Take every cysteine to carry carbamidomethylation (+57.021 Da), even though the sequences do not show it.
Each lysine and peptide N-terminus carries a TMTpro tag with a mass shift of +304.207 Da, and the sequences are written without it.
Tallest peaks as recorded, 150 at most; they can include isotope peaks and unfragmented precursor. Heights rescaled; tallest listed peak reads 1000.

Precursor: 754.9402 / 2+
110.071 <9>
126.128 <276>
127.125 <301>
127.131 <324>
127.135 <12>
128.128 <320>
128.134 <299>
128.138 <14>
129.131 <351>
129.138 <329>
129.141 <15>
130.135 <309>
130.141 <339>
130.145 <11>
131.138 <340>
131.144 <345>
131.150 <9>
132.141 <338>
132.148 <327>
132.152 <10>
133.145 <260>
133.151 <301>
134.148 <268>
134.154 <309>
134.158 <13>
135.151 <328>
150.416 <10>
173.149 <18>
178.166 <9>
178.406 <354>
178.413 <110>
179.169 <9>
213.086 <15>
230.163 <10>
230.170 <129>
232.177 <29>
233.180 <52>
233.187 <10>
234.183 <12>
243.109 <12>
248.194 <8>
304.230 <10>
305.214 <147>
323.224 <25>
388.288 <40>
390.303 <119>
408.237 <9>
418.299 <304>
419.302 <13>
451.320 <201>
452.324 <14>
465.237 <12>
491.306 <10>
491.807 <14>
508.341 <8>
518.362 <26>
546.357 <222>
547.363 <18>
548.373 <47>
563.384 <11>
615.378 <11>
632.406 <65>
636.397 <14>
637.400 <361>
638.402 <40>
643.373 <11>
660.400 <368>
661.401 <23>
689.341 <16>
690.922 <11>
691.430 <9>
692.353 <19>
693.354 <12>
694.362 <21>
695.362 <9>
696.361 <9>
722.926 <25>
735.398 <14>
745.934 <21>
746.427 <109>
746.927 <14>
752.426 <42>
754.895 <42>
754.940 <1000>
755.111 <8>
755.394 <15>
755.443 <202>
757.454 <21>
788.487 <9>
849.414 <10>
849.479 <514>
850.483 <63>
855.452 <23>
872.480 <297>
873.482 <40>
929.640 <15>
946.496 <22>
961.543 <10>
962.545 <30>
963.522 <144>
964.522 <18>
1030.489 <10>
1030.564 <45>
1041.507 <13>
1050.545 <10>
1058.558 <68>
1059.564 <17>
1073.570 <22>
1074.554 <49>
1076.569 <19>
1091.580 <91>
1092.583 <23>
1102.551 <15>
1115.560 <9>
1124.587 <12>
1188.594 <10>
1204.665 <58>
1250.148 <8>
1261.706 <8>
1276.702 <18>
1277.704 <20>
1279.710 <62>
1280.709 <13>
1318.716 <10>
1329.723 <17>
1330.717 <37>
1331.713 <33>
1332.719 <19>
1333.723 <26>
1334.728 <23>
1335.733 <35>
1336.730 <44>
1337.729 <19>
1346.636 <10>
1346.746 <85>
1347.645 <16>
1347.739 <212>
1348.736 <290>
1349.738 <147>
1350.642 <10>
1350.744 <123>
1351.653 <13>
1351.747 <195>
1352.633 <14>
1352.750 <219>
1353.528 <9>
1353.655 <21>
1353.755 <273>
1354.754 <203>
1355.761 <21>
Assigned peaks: 126.128 reporter ion, 127.125 reporter ion, 127.131 reporter ion, 127.135 reporter ion, 128.128 reporter ion, 128.134 reporter ion, 128.138 reporter ion, 129.131 reporter ion, 129.138 reporter ion, 129.141 reporter ion, 130.135 reporter ion, 130.141 reporter ion, 130.145 reporter ion, 131.138 reporter ion, 131.144 reporter ion, 131.150 reporter ion, 132.141 reporter ion, 132.148 reporter ion, 132.152 reporter ion, 133.145 reporter ion, 133.151 reporter ion, 134.148 reporter ion, 134.154 reporter ion, 134.158 reporter ion, 135.151 reporter ion, 213.086 internal-PD, 243.109 internal-QN, 305.214 tag ion, 390.303 a1, 418.299 b1, 419.302 b1 13C, 451.320 y1, 452.324 y1 13C, 518.362 a2, 546.357 b2, 547.363 b2 13C, 632.406 a3, 637.400 y2, 638.402 y2 13C, 643.373 b3-NH3, 660.400 b3, 661.401 b3 13C, 735.398 y3-NH3, 745.934 precursor-H2O^2, 746.427 precursor-NH3^2, 746.927 precursor-NH3^2 13C, 752.426 y3, 754.940 precursor^2, 755.443 precursor^2 13C, 757.454 b4, 849.479 y4, 850.483 y4 13C, 855.452 b5-NH3, 872.480 b5, 873.482 b5 13C, 946.496 y5-NH3, 963.522 y5, 964.522 y5 13C, 1030.564 a6, 1058.558 b6, 1059.564 b6 13C, 1073.570 y6-H2O, 1074.554 y6-NH3, 1091.580 y6, 1092.583 y6 13C
Suggested sequence: LQNPDWK (0.99)
Chemical formula: C57[13C]14H111N13[15N]4O18; Calculated mass: 1507.8644 Da; Error: +1.0 ppm; Bond coverage: 6 of 6; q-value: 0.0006; From protein: Importin-5 (IPO5, O00410); Position in protein: 367-373; Measured neutral mass: 1507.866 Da

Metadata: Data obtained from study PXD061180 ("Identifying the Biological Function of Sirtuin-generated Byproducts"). organism=Homo sapiens. Sample details: strain: HCT116; material: cell lysate; extract: soluble fraction after 48-58 °C heat gradient; multiplexed treatments: water control, O-acetyl-ADP-ribose, ADP-ribose, nicotinamide, NAD, AMP (1 mM each). Protein cleavage by trypsin. These are HCD spectra acquired on Orbitrap Fusion Lumos.